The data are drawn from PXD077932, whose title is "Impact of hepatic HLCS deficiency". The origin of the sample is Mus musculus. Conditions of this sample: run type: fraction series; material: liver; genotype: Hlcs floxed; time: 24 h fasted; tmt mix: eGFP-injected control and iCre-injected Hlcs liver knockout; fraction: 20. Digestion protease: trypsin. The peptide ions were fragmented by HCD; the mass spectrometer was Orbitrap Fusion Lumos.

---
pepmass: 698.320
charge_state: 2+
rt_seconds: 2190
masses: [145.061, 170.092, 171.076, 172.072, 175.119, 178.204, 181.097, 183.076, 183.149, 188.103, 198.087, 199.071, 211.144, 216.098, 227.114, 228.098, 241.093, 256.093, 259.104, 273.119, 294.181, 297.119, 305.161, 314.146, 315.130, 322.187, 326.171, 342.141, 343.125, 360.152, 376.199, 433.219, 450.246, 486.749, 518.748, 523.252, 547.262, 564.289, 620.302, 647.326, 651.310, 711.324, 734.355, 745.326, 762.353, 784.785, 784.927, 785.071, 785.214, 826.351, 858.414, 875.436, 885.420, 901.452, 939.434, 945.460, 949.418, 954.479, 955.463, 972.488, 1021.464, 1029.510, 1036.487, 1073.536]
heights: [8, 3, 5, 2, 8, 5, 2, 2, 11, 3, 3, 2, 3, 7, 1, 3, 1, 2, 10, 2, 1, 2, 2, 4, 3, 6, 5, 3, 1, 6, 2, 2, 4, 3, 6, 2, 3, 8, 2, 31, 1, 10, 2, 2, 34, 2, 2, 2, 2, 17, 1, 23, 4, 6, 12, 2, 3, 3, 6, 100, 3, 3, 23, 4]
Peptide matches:
1. SGNTPLDM(ox)NQFR (99%)
PTMs: oxidation on M8
Chemical formula: C57H90N18O21S
Explained intensity: 75%
Bond coverage: 10 of 11
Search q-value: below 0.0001
Source protein: Peroxisomal carnitine O-octanoyltransferase (Crot, Q9DC50)
Position in protein: 149-160
Residues the ladder does not order: S1-G2
Annotated peaks:
145.06,b2
175.12,y1
241.09,b3-H2O
259.10,b3
273.12,GNT internal
305.16,y2-NH3
322.19,y2
326.17,PLD internal
342.14,b4-H2O
343.13,b4-NH3
360.15,b4
433.22,y3-NH3
450.25,y3
486.75,y8-CH4SO 2+
518.75,y8 2+
547.26,y4-NH3
564.29,y4
647.33,y5-CH4SO
711.32,y5
762.35,y6-CH4SO
826.35,y6
875.44,y7-CH4SO
939.43,y7
972.49,y8-CH4SO
1036.49,y8
1073.54,y9-CH4SO